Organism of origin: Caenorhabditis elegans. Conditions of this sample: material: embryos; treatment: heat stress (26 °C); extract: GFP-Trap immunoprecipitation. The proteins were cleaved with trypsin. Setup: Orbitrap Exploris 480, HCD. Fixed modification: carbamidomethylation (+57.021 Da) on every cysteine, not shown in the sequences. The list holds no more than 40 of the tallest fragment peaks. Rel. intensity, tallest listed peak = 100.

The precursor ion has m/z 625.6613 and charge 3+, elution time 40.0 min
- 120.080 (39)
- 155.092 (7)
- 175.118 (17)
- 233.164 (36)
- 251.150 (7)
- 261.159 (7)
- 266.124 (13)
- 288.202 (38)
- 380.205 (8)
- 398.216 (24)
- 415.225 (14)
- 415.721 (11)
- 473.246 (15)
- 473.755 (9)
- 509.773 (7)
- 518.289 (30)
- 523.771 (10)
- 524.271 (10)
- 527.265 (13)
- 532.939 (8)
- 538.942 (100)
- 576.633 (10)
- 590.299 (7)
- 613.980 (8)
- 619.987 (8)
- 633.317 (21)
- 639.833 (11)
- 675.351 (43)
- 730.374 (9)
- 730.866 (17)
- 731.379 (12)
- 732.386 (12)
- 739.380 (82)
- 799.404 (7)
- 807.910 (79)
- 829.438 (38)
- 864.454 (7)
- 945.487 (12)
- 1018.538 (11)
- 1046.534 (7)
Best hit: unassigned